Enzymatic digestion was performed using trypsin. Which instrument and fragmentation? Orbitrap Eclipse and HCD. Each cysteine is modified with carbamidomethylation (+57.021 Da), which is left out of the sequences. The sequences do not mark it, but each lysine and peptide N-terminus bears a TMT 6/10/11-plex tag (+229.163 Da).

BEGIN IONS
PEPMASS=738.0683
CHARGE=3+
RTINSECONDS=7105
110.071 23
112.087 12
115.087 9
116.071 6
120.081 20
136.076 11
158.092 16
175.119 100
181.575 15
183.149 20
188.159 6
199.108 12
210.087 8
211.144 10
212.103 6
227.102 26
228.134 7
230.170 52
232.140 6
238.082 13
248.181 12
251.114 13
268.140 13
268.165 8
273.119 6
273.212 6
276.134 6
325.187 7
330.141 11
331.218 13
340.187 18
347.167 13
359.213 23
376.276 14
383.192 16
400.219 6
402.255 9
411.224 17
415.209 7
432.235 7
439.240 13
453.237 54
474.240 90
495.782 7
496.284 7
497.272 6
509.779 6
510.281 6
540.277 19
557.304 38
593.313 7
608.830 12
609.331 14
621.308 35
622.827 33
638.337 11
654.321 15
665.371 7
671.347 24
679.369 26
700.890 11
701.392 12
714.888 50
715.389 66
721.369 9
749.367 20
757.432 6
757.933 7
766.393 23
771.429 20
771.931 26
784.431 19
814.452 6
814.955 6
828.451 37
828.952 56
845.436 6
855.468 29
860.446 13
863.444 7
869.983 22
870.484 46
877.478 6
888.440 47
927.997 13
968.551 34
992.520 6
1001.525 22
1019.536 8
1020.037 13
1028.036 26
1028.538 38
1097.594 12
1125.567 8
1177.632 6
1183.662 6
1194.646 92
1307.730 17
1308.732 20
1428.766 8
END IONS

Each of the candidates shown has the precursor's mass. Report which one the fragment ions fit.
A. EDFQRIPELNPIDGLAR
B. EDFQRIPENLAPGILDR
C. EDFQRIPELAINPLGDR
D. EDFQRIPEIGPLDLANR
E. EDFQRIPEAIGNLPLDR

Option: C; peptide: EDFQRIPELAINPLGDR. Matched b and y ions by option: 16 for A, 14 for B, 24 for C, 17 for D and 17 for E.

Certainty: 0.99
Explained peaks:
175.119 y1
347.167 y3
557.304 y5
671.347 y6
784.431 y7
855.468 y8
968.551 y9
1097.594 y10
1194.646 y11
1307.730 y12
869.983 y15^2
359.213 b1
474.240 b2
621.308 b3
749.367 b4
453.237 b5^2
509.779 b6^2
622.827 b8^2
679.369 b9^2
1428.766 b10
714.888 b10^2
771.429 b11^2
828.451 b12^2
1019.536 b16^2
158.092 y1-NH3
273.119 y2-NH3
330.141 y3-NH3
540.277 y5-NH3
654.321 y6-NH3
888.440 b5-NH3
1001.525 b6-NH3
331.218 a1
593.313 a3
721.369 a4
183.149 internal IP-CO
199.108 internal PE-CO
211.144 internal IP
212.103 internal NP
227.102 internal PE
228.134 internal IN
268.165 internal PLG
276.134 internal FQ
325.187 internal INP
340.187 internal IPE
383.192 internal PLGD
411.224 internal PELA
432.235 internal FQR
496.284 internal RIPE
112.087 immonium R-NH3
120.081 immonium F
230.170 whole tag
510.281 b6^2+i
715.389 b10^2+i
771.931 b11^2+i
828.952 b12^2+i
1020.037 b16^2+i
1308.732 y12+i